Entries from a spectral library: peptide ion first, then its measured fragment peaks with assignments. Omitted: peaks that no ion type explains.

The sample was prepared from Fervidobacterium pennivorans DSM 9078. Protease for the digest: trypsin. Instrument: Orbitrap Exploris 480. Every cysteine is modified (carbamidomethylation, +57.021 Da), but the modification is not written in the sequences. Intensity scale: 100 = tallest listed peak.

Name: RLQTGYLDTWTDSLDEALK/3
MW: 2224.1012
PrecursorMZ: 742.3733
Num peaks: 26
129.102 49 y(1)-H2O
130.085 15 y(1)-NH3
136.075 76 immonium Y
147.113 32 y(1)
159.091 100 immonium W
173.129 13 int. SL-CO
201.123 11 int. SL
203.066 9 int. DS
217.082 12 int. DT
229.118 15 int. LD
260.197 11 y(2)
331.234 10 y(3)
460.276 10 y(4)
556.320 19 b(5)
575.304 14 y(5)
608.811 10 b(10)-H2O++
719.383 50 b(6)
775.418 28 y(7)
804.476 10 a(7)
832.468 24 b(7)
890.446 41 y(8)
947.494 67 b(8)
991.491 68 y(9)
1030.527 26 b(9)-H2O
1048.542 46 b(9)
1177.568 12 y(10)
Estimated confidence: 99%

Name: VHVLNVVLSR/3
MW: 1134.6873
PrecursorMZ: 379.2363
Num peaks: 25
158.092 9 y(1)-NH3
175.119 32 y(1)
185.164 5 int. VL-CO
201.123 4 int. LS
209.139 5 a(2)
213.160 4 int. VL
237.134 34 b(2)
245.123 12 y(2)-NH3
262.150 21 y(2)
327.203 5 int. VLN
336.202 28 b(3)
357.223 6 y(3)-H2O
358.210 5 y(3)-NH3
375.234 100 y(3)
426.270 4 int. VLNV
449.288 12 b(4)
464.260 4 int. HVLN
474.302 32 y(4)
535.335 6 a(5)
546.301 3 b(5)-NH3
563.327 40 b(5)
573.371 3 y(5)
634.402 6 a(6)
645.371 5 b(6)-NH3
662.397 22 b(6)
Estimated confidence: 99%